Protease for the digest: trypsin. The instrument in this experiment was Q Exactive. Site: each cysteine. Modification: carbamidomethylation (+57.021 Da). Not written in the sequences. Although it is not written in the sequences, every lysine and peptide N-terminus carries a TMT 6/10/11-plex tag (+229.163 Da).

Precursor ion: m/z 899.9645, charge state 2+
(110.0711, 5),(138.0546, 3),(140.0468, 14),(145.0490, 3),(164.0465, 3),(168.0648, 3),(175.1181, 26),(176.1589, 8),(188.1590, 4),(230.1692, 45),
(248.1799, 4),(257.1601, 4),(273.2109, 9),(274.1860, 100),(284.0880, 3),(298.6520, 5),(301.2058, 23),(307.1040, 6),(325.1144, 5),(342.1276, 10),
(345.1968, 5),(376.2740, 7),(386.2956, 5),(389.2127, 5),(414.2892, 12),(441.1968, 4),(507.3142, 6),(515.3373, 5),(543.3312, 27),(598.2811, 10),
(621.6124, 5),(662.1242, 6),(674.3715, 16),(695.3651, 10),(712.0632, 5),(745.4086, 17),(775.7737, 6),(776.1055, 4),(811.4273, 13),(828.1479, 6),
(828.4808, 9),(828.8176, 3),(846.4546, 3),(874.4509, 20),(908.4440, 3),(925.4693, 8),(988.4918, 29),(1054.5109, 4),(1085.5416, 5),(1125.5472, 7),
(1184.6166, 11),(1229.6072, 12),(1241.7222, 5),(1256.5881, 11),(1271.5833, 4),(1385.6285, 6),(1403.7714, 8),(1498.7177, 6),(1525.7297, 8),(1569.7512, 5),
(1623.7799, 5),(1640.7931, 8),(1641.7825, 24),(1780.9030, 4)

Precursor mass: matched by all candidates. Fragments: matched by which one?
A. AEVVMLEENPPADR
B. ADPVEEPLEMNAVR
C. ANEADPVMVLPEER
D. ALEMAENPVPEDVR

D. A count of matched b and y ions gives 3 for A, 5 for B, 4 for C and 20 for D.

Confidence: 99%
Peak identities: 175.12: y1, 230.17: intact tag, 257.16: y2-NH3, 273.21: a1, 274.19: y2, 301.21: b1, 342.13: internal PED, 386.30: a2, 389.21: y3, 414.29: b2, 441.20: internal VPED, 515.34: a3, 543.33: b3, 598.28: y5-NH3, 674.37: b4, 745.41: b5, 811.43: y7, 846.45: a6, 874.45: b6, 908.44: y8-NH3, 925.47: y8, 988.49: b7, 1054.51: y9, 1085.54: b8, 1125.55: y10, 1184.62: b9, 1256.59: y11, 1385.63: y12, 1498.72: y13, 1525.73: b12